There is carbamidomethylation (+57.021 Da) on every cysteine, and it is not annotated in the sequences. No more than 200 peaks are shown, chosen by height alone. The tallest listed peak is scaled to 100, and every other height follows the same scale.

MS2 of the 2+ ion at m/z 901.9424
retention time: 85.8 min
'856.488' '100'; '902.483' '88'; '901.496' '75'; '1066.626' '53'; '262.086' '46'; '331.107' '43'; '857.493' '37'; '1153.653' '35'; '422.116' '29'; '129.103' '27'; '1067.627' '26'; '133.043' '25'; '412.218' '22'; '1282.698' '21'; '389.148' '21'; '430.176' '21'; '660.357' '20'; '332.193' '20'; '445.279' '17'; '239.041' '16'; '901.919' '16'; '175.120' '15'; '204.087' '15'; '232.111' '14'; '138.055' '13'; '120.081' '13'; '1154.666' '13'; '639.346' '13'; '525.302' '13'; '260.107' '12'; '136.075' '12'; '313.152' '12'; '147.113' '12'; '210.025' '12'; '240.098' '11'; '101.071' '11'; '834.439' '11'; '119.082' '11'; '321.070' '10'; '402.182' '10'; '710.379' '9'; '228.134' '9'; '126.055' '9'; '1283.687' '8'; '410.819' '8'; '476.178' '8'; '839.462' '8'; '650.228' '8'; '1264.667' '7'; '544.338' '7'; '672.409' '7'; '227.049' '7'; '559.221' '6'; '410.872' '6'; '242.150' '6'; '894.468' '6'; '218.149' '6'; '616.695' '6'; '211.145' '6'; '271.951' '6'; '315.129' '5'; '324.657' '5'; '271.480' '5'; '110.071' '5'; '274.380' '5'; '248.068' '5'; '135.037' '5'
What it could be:
* TCCVESPIPSQVINAK - 99%
Modifications: only the fixed ones; Chemical formula: C75H127N21O26S2; Precursor error: -0.0 ppm; Backbone bonds with an ion: 11 of 15; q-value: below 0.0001; Protein: Uncharacterized protein (DPMN_026456, A0A9D4LR56); Residues: 644-659; Residues whose order the peaks leave open: T1-C2, P7-I8, P9-S10, Q11-V12
Ions assigned:
856.488	y8
1066.626	y10
262.086	b2
857.493	y8 M+1
1153.653	y11
422.116	b3
129.103	y1-H2O
1067.627	y10 M+1
133.043	C(cam) immonium
412.218	internal PSQV
1282.698	y12
389.148	internal CVE
332.193	y3
445.279	y4
232.111	internal CV-CO
1154.666	y11 M+1
639.346	internal PSQVIN
525.302	y10-NH3 2+
260.107	internal CV
313.152	internal PSQ
147.113	y1
101.071	Q immonium
321.070	internal CC
228.134	internal QV
476.178	internal CVES
839.462	y8-NH3
650.228	b5
672.409	y6
218.149	y2
211.145	internal PI

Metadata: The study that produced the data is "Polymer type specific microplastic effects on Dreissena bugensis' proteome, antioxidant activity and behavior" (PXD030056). The sample material stems from Dreissena rostriformis bugensis. The sample: material: digestive gland. Proteolytic enzyme: trypsin. Data acquired on Q Exactive HF-X.